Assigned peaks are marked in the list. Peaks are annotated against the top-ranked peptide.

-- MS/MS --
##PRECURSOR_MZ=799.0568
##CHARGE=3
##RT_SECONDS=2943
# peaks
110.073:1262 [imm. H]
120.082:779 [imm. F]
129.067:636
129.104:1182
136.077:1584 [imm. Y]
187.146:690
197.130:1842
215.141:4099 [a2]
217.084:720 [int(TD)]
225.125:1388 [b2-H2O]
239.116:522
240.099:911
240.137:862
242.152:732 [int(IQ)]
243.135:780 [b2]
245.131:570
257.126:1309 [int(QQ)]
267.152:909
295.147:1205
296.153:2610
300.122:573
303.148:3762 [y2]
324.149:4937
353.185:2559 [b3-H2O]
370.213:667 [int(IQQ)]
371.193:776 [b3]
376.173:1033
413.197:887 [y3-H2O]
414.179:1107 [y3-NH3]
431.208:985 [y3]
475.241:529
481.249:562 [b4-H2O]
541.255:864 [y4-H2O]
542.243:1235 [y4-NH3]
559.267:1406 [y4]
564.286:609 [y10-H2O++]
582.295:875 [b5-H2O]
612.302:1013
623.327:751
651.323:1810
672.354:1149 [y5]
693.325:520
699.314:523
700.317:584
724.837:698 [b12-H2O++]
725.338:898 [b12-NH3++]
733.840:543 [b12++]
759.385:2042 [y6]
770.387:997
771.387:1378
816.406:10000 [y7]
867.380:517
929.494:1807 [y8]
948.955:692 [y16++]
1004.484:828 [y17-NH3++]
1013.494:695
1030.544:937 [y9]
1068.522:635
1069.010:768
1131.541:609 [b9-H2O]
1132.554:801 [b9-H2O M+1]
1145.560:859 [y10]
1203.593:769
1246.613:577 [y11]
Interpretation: EIQQTEEKYTDTLGSIQQHF
Estimated probability: 99%
Other contenders: none
Modifications: none | Mass error: +6.1 ppm | Explained intensity: 63% | Bond coverage: 13 of 19 | Source protein: Proto-oncogene vav (VAV1, P15498) | Protein positions: 201-220 | Protein's organism: Homo sapiens | Measured neutral mass: 2394.149 Da | Order taken from the database: E1-I2, T5-Y9, H19-F20

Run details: Taxon: Homo sapiens. MS/MS fragmentation: HCD.